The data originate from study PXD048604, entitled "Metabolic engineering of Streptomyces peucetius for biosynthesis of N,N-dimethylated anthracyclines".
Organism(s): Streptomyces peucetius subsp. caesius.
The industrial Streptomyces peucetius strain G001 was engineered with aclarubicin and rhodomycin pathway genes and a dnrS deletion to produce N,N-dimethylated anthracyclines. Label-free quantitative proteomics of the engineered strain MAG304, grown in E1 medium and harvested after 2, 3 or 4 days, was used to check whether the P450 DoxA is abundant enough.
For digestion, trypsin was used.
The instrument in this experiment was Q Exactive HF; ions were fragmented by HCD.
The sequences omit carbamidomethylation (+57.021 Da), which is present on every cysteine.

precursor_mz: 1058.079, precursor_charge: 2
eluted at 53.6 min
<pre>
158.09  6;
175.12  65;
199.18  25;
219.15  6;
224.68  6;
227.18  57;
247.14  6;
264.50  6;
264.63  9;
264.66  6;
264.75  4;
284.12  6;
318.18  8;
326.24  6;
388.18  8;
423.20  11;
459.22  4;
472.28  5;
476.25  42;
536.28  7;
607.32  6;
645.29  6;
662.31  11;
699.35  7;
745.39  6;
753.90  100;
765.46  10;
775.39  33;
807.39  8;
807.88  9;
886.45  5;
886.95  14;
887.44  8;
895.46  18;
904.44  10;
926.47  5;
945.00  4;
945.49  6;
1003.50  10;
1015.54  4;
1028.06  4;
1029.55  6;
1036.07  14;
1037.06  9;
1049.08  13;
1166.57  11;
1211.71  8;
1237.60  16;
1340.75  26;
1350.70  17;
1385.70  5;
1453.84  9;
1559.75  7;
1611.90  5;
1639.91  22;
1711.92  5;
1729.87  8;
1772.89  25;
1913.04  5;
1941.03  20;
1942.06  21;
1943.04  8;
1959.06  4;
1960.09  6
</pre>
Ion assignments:
y1: 175.12
y4: 476.25
y6: 662.31
y7: 775.39
y8: 904.44
y9: 1003.50
y10: 1166.57
y11: 1237.60
y12: 1350.70
y13++: 753.90
y16++: 895.46
y17++: 945.00
b2: 227.18
b3: 326.24
b7: 765.46
b11: 1211.71
b12: 1340.75
b13: 1453.84
b15: 1639.91
b18: 1941.03
y1-NH3: 158.09
y3-NH3: 388.18
y4-NH3: 459.22
y6-NH3: 645.29
y13-NH3++: 745.39
y16-NH3: 1772.89
y16-H2O++: 886.45
y16-NH3++: 886.95
a2: 199.18
a15: 1611.90
a18: 1913.04
p-H2O++: 1049.08
internal PAD: 284.12
y17++ isotope: 945.49
Peptide call: ILVPADRLAYVEIGEATER
Reliability: 99%
Modifications: none; Bonds covered: 12 of 18; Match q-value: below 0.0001